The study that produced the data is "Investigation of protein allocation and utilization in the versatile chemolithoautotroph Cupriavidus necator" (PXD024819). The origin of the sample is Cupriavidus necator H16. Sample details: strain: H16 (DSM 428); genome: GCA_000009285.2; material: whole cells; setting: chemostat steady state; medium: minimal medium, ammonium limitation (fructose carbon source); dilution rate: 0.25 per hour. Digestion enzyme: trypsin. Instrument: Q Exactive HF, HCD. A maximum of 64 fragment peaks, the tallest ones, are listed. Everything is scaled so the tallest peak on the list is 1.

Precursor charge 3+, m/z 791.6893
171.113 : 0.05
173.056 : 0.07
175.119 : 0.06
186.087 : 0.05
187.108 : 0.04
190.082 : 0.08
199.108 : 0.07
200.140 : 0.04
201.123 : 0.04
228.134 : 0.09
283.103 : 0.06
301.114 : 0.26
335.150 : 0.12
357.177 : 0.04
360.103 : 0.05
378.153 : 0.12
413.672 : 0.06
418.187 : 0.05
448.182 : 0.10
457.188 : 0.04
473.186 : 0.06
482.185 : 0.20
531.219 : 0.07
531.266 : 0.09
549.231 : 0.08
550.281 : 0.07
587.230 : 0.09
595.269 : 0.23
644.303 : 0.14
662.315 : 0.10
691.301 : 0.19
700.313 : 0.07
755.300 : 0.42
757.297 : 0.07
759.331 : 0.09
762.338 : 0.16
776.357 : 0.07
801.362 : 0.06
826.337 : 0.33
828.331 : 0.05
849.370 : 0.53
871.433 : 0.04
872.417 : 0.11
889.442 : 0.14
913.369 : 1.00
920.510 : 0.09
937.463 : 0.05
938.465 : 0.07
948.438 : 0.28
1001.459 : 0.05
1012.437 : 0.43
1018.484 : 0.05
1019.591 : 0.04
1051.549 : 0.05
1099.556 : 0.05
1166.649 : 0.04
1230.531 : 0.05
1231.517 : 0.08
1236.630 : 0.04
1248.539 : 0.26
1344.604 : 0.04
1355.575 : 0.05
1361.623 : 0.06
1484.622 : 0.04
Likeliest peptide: DGQFTLNLEDDIVSAC(cam)LM(ox)C(cam)R
Estimated confidence: high
Also possible: none
Share of listed intensity explained: 85%
Bond coverage: 17 of 19
From protein: NAD(P) transhydrogenase subunit alpha part 1 (pntAa3, Q0K718)
Position in protein: 345-364
Taxon: Cupriavidus necator
Ions assigned:
171.113 : 0.05 [?]
173.056 : 0.07 [b2]
175.119 : 0.06 [y1]
186.087 : 0.05 [internal GQ]
187.108 : 0.04 [internal VS]
190.082 : 0.08 [?]
199.108 : 0.07 [?]
200.140 : 0.04 [internal LN-CO]
201.123 : 0.04 [?]
228.134 : 0.09 [internal LN]
283.103 : 0.06 [b3-H2O]
301.114 : 0.26 [b3]
335.150 : 0.12 [y2]
357.177 : 0.04 [internal NLE]
360.103 : 0.05 [internal EDD]
378.153 : 0.12 [y5++]
413.672 : 0.06 [y6++]
418.187 : 0.05 [y3-CH4SO]
448.182 : 0.10 [b4]
457.188 : 0.04 [y7++]
473.186 : 0.06 [internal LEDD]
482.185 : 0.20 [y3]
531.219 : 0.07 [b5-H2O]
531.266 : 0.09 [?]
549.231 : 0.08 [b5]
550.281 : 0.07 [?]
587.230 : 0.09 [?]
595.269 : 0.23 [y4]
644.303 : 0.14 [b6-H2O]
662.315 : 0.10 [b6]
691.301 : 0.19 [y5-CH4SO]
700.313 : 0.07 [?]
755.300 : 0.42 [y5]
757.297 : 0.07 [?]
759.331 : 0.09 [b7-NH3]
762.338 : 0.16 [y6-CH4SO]
776.357 : 0.07 [b7]
801.362 : 0.06 [?]
826.337 : 0.33 [y6]
828.331 : 0.05 [?]
849.370 : 0.53 [y7-CH4SO]
871.433 : 0.04 [b8-H2O]
872.417 : 0.11 [b8-NH3]
889.442 : 0.14 [b8]
913.369 : 1.00 [y7]
920.510 : 0.09 [?]
937.463 : 0.05 [?]
938.465 : 0.07 [?]
948.438 : 0.28 [y8-CH4SO]
1001.459 : 0.05 [b9-NH3]
1012.437 : 0.43 [y8]
1018.484 : 0.05 [b9]
1019.591 : 0.04 [?]
1051.549 : 0.05 [?]
1099.556 : 0.05 [?]
1166.649 : 0.04 [?]
1230.531 : 0.05 [b11-H2O]
1231.517 : 0.08 [b11-NH3]
1236.630 : 0.04 [?]
1248.539 : 0.26 [b11]
1344.604 : 0.04 [b12-NH3]
1355.575 : 0.05 [y11]
1361.623 : 0.06 [b12]
1484.622 : 0.04 [y12]